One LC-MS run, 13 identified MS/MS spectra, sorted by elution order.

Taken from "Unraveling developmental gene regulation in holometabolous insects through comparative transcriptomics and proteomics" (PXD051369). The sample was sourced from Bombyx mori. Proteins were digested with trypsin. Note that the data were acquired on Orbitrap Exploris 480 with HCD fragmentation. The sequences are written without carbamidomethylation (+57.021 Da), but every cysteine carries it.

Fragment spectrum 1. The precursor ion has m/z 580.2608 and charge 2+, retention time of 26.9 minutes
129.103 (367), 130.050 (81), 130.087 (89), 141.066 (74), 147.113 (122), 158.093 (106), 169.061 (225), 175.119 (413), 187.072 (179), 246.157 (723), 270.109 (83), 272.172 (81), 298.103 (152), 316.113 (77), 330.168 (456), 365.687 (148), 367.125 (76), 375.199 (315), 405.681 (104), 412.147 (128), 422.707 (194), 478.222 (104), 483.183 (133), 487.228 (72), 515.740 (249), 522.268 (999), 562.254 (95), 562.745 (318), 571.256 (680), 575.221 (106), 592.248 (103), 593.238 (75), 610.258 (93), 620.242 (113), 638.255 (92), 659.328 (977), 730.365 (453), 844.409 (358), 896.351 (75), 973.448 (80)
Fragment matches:
- y1 +R, 175.12
- y2 +A, 246.16
- y3 +E, 375.20
- y4 +F, 522.27
- y5 +H, 659.33
- y5++, 330.17
- y6 +A, 730.37
- y6++, 365.69
- y7 +N, 844.41
- y7++, 422.71
- y8 +E, 973.45
- y8++, 487.23
- y9++ +G, 515.74
- b2 +EG, 187.07
- b3 +E, 316.11
- b6 +NAH, 638.26
- y1-NH3, 158.09
- y8-H2O++, 478.22
- b2-H2O, 169.06
- b3-H2O, 298.10
- b4-H2O, 412.15
- b5-H2O, 483.18
- b6-H2O, 620.24
- b8-H2O, 896.35
- a6, 610.26
- prec-H2O++, 571.26
Ranking:
1. EGENAHFEAR (99%)
Modifications: none | Neutral mass: 1158.507 Da

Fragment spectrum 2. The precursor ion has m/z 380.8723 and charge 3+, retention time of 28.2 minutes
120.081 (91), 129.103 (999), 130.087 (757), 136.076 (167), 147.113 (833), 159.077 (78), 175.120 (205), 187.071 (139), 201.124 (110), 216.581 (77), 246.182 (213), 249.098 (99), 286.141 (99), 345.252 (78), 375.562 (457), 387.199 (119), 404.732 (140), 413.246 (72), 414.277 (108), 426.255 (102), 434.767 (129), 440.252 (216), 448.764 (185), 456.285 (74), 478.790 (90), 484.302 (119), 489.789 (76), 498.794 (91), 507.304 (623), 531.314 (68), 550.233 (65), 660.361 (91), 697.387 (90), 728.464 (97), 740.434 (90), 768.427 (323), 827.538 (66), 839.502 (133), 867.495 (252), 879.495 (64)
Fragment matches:
- y1 +K, 147.11
- y2 +V, 246.18
- y3 +V, 345.25
- y1-H2O, 129.10
- y1-NH3, 130.09
- y4-NH3, 456.29
- b2-NH3, 249.10
- b5-NH3, 550.23
Ranking:
1. QHSVDTQVVK (90%)
Modifications: none | Neutral mass: 1139.595 Da

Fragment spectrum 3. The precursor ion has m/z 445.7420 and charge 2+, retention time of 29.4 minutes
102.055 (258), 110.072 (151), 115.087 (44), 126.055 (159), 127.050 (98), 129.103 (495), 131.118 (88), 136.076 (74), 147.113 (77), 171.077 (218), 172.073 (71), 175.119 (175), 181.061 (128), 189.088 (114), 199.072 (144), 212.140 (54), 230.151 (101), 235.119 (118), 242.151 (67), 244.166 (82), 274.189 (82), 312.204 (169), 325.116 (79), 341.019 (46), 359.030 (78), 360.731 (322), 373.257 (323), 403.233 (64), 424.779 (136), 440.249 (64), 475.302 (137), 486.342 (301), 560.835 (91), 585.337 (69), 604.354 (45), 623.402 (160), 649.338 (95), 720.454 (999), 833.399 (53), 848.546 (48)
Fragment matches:
- y1 +K, 147.11
- y4 +ANA, 403.23
- y6 +VM(ox), 649.34
- b2 +IQ, 242.15
- y1-H2O, 129.10
- y6-CH4SO, 585.34
Ranking:
1. IQVM(ox)ANAK (90%)
Modifications: oxidation on M4 | Neutral mass: 889.469 Da
Likely interfering peptide: ESGNTKPHIVVR/3 at m/z 446.25, with y1 175.12, y2 274.19, y3 373.26, y4 486.34, y5 623.40, y6 720.45, y7 848.55

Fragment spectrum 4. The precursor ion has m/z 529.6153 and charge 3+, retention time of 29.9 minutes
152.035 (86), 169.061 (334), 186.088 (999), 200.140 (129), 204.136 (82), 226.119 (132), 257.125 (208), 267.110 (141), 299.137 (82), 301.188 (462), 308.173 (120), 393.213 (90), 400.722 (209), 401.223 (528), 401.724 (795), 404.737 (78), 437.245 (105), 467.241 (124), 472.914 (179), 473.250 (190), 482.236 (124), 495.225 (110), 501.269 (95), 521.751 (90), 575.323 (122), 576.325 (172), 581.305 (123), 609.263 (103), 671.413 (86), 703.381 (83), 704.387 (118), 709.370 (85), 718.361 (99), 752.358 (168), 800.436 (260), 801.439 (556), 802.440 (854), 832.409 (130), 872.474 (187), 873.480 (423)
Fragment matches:
- y2 +GK, 204.14
- y3 +P, 301.19
- y6 +EIK, 671.41
- y7++ +H, 404.74
- y12+++, 472.91
- b3 +AVH, 308.17
- y12+++ M+1, 473.25
Ranking:
1. AVHELDNHEIKPGK (90%)
Modifications: none | Neutral mass: 1585.824 Da
Likely interfering peptide: NLNHVSYGR/2 at m/z 530.27, with y4 482.24, y5 581.31, y6 718.36, y7 832.41

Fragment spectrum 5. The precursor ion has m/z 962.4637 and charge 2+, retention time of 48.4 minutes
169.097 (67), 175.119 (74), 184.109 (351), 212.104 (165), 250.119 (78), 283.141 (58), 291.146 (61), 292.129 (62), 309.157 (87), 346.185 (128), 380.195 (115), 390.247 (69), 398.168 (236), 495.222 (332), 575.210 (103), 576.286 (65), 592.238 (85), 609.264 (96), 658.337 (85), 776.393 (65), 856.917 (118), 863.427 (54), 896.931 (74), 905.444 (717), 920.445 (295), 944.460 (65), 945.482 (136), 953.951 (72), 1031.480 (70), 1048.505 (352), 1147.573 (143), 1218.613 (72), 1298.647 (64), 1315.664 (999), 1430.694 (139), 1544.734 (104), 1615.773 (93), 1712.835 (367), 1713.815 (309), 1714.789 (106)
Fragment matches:
- y1 +R, 175.12
- y3 +GN, 346.19
- y7, 776.39
- y8 +S, 863.43
- y9 +G, 920.45
- y10 +Q, 1048.51
- y11 +V, 1147.57
- y12 +A, 1218.61
- y13 +P, 1315.66
- y13++, 658.34
- y14 +D, 1430.69
- y15 +N, 1544.73
- y16 +A, 1615.77
- y17 +P, 1712.84
- y17++, 856.92
- y18++ +P, 905.44
- b2 +NP, 212.10
- b3 +P, 309.16
- b4 +A, 380.20
- b6 +ND, 609.26
- y10-NH3, 1031.48
- y13-NH3, 1298.65
- y18-NH3++, 896.93
- b3-H2O, 291.15
- b3-NH3, 292.13
- b6-NH3, 592.24
- a2, 184.11
- prec-NH3++, 953.95
- internal-PA, 169.10
- internal-PAN, 283.14
- internal-PAND, 398.17
- internal-PPAND, 495.22
Ranking:
1. NPPANDPAVQGSSLTEGNR (99%)
Modifications: none | Neutral mass: 1922.913 Da

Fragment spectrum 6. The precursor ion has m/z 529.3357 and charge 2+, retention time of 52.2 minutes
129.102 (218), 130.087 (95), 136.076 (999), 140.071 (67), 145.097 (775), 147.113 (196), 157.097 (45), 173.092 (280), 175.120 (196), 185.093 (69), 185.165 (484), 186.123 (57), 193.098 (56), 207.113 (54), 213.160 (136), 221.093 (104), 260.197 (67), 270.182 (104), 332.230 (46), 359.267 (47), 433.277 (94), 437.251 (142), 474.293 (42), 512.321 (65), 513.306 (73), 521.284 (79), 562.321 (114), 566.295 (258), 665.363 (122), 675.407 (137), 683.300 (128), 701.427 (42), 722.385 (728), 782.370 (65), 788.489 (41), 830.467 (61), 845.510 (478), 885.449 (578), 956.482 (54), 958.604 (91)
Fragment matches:
- y1 +K, 147.11
- y3 +GK, 332.23
- y4 +T, 433.28
- y5 +E, 562.32
- y6 +I, 675.41
- y7 +L, 788.49
- y8 +G, 845.51
- y9 +L, 958.60
- b2 +VL, 213.16
- b3 +G, 270.18
- y1-H2O, 129.10
- y1-NH3, 130.09
- a2, 185.17
Ranking:
1. VLGLIETGKK (99%)
Modifications: none | Neutral mass: 1056.657 Da
Likely interfering peptide: TAYGVEYVR/2 at m/z 529.27, with b2 173.09, y1 175.12, y3 437.25, y4 566.30, y5 665.36, y6 722.39, y7 885.45, y8 956.48

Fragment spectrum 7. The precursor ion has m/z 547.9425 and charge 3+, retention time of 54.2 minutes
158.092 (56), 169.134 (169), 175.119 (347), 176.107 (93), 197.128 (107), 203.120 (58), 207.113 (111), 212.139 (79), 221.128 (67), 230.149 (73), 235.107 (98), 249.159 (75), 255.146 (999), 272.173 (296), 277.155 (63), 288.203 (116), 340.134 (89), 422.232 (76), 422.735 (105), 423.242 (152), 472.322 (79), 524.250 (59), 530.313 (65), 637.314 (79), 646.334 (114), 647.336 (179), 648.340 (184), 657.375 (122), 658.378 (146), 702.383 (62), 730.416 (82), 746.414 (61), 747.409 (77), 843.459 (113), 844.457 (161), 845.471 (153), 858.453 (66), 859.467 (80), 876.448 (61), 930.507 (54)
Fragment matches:
- y1 +R, 175.12
- y2 +L, 288.20
- y4 +AI, 472.32
- y6 +DD, 702.38
- y8 +SS, 876.45
- b5, 524.25
- y1-NH3, 158.09
Ranking:
1. VGHETIESSDDAILR (90%)
Modifications: none | Neutral mass: 1640.806 Da

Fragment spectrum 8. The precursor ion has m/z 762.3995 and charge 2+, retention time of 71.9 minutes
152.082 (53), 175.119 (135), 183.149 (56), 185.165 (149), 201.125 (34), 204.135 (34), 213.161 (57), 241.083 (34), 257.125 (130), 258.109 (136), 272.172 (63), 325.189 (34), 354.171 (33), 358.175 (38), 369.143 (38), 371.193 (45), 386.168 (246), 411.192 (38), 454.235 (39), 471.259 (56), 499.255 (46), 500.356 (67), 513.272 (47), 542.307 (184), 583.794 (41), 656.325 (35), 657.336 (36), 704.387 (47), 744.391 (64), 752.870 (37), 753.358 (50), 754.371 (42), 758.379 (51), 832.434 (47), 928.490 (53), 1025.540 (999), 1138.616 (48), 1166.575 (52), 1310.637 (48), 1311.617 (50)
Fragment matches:
- y1 +R, 175.12
- y2 +P, 272.17
- y5 +GNV, 542.31
- y6 +D, 657.34
- y7 +T, 758.38
- y9 +GL, 928.49
- y10 +P, 1025.54
- y10++, 513.27
- y11 +I, 1138.62
- b3 +GAQ, 257.13
- b4 +E, 386.17
- b5 +I, 499.26
- b4-NH3, 369.14
- a4, 358.18
- a5, 471.26
- internal-QE, 258.11
- internal-QEI, 371.19
Ranking:
1. GAQEIPGLTDGNVPR (90%)
Modifications: none | Neutral mass: 1522.784 Da

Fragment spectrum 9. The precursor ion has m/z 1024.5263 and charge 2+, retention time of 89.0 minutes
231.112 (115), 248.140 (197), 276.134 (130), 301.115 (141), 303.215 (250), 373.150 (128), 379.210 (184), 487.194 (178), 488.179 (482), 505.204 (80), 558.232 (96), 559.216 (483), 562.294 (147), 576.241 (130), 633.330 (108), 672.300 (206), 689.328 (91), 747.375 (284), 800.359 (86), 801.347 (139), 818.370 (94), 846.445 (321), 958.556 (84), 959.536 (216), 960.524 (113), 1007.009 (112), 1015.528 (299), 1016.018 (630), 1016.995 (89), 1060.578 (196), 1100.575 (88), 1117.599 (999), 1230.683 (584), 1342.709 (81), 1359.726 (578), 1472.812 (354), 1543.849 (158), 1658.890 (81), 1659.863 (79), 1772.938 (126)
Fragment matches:
- y2 +RK, 303.22
- y5 +SGD, 562.29
- y6 +A, 633.33
- y7 +N, 747.38
- y8 +V, 846.45
- y9 +I, 959.54
- y10 +T, 1060.58
- y11 +G, 1117.60
- y12 +L, 1230.68
- y13 +E, 1359.73
- y14 +L, 1472.81
- y15 +A, 1543.85
- y16 +D, 1658.89
- b2 +QF, 276.13
- b4 +ND, 505.20
- b5 +A, 576.24
- b6 +L, 689.33
- b7 +E, 818.37
- y11-NH3, 1100.58
- y13-NH3, 1342.71
- b3-NH3, 373.15
- b4-H2O, 487.19
- b4-NH3, 488.18
- b5-H2O, 558.23
- b5-NH3, 559.22
- b6-NH3, 672.30
- b7-H2O, 800.36
- b7-NH3, 801.35
- a2, 248.14
- prec-H2O++, 1015.53
- prec-NH3++, 1016.02
- internal-NDA, 301.12
Ranking:
1. QFNDALELGTIVNASGDRK (99%)
Modifications: none | Neutral mass: 2047.038 Da

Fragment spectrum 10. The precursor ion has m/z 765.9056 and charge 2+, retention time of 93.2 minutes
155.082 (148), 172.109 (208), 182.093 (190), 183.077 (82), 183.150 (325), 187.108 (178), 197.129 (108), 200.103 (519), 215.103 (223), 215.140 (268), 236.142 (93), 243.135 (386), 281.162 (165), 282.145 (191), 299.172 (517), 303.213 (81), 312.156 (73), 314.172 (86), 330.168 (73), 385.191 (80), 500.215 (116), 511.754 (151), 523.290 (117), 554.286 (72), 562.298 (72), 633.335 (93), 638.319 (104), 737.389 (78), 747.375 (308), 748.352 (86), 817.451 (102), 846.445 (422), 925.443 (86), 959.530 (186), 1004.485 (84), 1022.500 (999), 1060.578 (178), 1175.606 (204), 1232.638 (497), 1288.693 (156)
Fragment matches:
- y4, 523.29
- y5 +D, 638.32
- y6 +V, 737.39
- y8 +GM, 925.44
- y9 +P, 1022.50
- y9++, 511.75
- y11 +PI, 1232.64
- b2 +QA, 200.10
- b3 +V, 299.17
- y9-H2O, 1004.49
- b2-H2O, 182.09
- b2-NH3, 183.08
- b3-H2O, 281.16
- b3-NH3, 282.15
- a2, 172.11
- internal-PG, 155.08
- internal-VD-CO, 187.11
- internal-VP, 197.13
- internal-VD, 215.10
- internal-PGMV, 385.19
- internal-PGMVD, 500.22
Ranking:
1. QAVPIPGMVDTFQK (99%)
Modifications: none | Neutral mass: 1529.797 Da

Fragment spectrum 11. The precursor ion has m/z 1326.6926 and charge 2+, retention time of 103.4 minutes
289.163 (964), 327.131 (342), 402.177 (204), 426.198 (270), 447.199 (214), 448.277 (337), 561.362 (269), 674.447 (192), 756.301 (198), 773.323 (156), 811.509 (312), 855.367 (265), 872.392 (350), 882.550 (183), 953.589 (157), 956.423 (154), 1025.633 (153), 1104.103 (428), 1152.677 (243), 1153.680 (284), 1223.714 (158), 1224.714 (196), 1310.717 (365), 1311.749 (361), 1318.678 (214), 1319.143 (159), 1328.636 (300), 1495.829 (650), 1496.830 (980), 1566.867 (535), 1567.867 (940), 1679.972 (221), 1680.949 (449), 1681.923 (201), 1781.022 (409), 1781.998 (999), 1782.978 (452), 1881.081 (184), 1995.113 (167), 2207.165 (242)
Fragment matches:
- y4, 448.28
- y5 +L, 561.36
- y6 +L, 674.45
- y7 +H, 811.51
- y8 +A, 882.55
- y9 +A, 953.59
- y12 +GAA, 1152.68
- y13 +A, 1223.71
- y16 +GQS, 1495.83
- y17 +A, 1566.87
- b5, 447.20
- b8 +PDN, 773.32
- b9 +V, 872.39
- b8-NH3, 756.30
- b9-NH3, 855.37
- b10-NH3, 956.42
- internal-NPD, 327.13
- internal-PDNV, 426.20
- y12 M+1, 1153.68
- y13 M+1, 1224.71
- y16 M+1, 1496.83
- y17 M+1, 1567.87
Ranking:
1. AFGGNPDNVTLAGQSAGAAAAHLLTLSK (99%)
Modifications: none | Neutral mass: 2651.371 Da

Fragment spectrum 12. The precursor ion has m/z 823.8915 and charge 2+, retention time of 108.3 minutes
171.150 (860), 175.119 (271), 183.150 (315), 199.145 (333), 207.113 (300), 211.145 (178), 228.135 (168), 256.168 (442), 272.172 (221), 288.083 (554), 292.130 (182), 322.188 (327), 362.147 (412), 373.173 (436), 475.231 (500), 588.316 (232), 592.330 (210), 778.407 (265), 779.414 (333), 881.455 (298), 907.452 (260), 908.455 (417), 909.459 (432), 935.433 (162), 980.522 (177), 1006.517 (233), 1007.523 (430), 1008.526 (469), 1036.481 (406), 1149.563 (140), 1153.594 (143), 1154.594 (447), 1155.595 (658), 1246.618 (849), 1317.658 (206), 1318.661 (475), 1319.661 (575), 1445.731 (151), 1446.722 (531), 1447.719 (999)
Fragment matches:
- y1 +R, 175.12
- y2 +F, 322.19
- y7, 881.46
- y8 +V, 980.52
- a2, 207.11
Ranking:
1. SFSDTEVSLFPDFR (90%)
Modifications: none | Neutral mass: 1645.768 Da

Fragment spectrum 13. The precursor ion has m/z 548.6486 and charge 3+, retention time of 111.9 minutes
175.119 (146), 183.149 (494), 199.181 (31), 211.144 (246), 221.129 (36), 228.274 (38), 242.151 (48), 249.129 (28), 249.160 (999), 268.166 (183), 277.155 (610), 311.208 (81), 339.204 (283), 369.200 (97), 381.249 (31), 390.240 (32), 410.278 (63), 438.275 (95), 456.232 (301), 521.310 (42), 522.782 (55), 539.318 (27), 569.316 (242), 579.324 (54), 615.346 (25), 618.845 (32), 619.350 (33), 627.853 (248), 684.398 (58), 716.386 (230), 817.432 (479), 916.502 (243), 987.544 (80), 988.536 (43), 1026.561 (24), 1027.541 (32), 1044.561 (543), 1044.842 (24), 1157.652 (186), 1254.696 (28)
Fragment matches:
- y1 +R, 175.12
- y3 +GH, 369.20
- y4 +S, 456.23
- y5 +L, 569.32
- y6 +F, 716.39
- y7 +T, 817.43
- y8 +V, 916.50
- y9 +A, 987.54
- y10 +G, 1044.56
- y10++, 522.78
- y11 +L, 1157.65
- y11++, 579.32
- y12 +P, 1254.70
- y12++, 627.85
- y13++ +L, 684.40
- b2 +YL, 277.16
- b3 +L, 390.24
- y10-NH3, 1027.54
- y12-H2O++, 618.85
- a2, 249.16
- internal-LP-CO, 183.15
- internal-LP, 211.14
- internal-LGA, 242.15
- internal-PLG, 268.17
- internal-PLGA, 339.20
- internal-LPLG, 381.25
- internal-PLGAV, 438.28
- internal-PLGAVT, 539.32
- y12-H2O++ M+1, 619.35
Ranking:
1. YLLPLGAVTFLSGHR (99%)
Modifications: none | Neutral mass: 1642.924 Da